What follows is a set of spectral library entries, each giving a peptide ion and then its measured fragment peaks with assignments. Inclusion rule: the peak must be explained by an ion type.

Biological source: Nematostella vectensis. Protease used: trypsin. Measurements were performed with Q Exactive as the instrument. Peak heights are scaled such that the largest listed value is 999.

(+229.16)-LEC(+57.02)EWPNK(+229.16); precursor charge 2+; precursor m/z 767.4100
1) 159.091; 40 (imm W)
2) 230.169; 999 (whole tag)
3) 315.258; 151 (a1)
4) 343.253; 211 (b1)
5) 376.274; 274 (y1)
6) 444.300; 71 (a2)
7) 472.296; 211 (b2)
8) 490.317; 71 (y2)
9) 587.369; 866 (y3)
10) 604.330; 60 (a3)
11) 632.325; 110 (b3)
12) 733.373; 192 (a4)
13) 761.367; 528 (b4)
14) 773.448; 205 (y4)
15) 902.491; 45 (y5)
16) 919.451; 212 (a5)
17) 947.446; 330 (b5)
18) 1062.519; 87 (y6)
19) 1158.541; 48 (b7)
20) 1191.564; 101 (y7)
Reliability: 0.99

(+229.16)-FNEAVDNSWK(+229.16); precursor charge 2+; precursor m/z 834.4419
1) 159.091; 53 (imm W)
2) 230.169; 999 (whole tag)
3) 349.242; 140 (a1)
4) 376.274; 331 (y1)
5) 377.237; 230 (b1)
6) 491.280; 104 (b2)
7) 562.353; 110 (y2)
8) 592.327; 95 (a3)
9) 620.322; 203 (b3)
10) 649.385; 80 (y3)
11) 691.358; 168 (b4)
12) 763.427; 247 (y4)
13) 790.427; 88 (b5)
14) 878.453; 108 (y5)
15) 905.453; 186 (b6)
16) 977.521; 55 (y6)
17) 1019.495; 52 (b7)
18) 1048.558; 69 (y7)
19) 1106.528; 59 (b8)
20) 1291.644; 42 (y9)
Reliability: 0.99

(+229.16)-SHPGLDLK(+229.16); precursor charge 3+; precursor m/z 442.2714
1) 110.071; 132 (imm H)
2) 155.081; 416 (int(PG))
3) 201.122; 48 (int(LD-CO))
4) 229.118; 18 (int(LD))
5) 230.169; 248 (whole tag)
6) 268.164; 83 (int(PGL))
7) 286.138; 18 (int(GLD))
8) 289.206; 60 (a1)
9) 317.201; 399 (b1)
10) 376.274; 421 (y1)
11) 383.191; 196 (int(PGLD))
12) 426.264; 568 (a2)
13) 436.249; 109 (b2-H2O)
14) 454.259; 999 (b2)
15) 489.358; 460 (y2)
16) 551.311; 70 (b3)
17) 580.338; 40 (a4)
18) 586.374; 20 (y3-H2O)
19) 604.384; 406 (y3)
20) 608.333; 395 (b4)
21) 693.421; 56 (a5)
22) 717.468; 133 (y4)
23) 721.416; 26 (b5)
24) 774.488; 260 (y5)
25) 836.443; 120 (b6)
26) 871.542; 86 (y6)
Reliability: 0.99

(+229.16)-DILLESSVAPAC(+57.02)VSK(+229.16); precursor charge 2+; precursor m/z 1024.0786
1) 230.170; 955 (whole tag)
2) 268.165; 96 (int(VAP))
3) 345.196; 540 (b1)
4) 376.275; 465 (y1)
5) 430.285; 201 (a2)
6) 458.280; 518 (b2)
7) 463.306; 321 (y2)
8) 562.375; 105 (y3)
9) 571.364; 649 (b3)
10) 684.447; 443 (b4)
11) 722.404; 209 (y4)
12) 813.490; 403 (b5)
13) 890.493; 999 (y6)
14) 961.531; 461 (y7)
15) 969.541; 252 (b7-H2O)
16) 987.554; 209 (b7)
17) 1015.074; 100 (p-H2O 2+)
18) 1060.599; 112 (y8)
19) 1068.611; 228 (b8-H2O)
20) 1086.621; 146 (b8)
21) 1147.631; 109 (y9)
22) 1157.658; 342 (b9)
23) 1234.661; 255 (y10)
24) 1363.701; 225 (y11)
25) 1476.789; 119 (y12)
26) 1589.879; 92 (y13)
Reliability: 0.99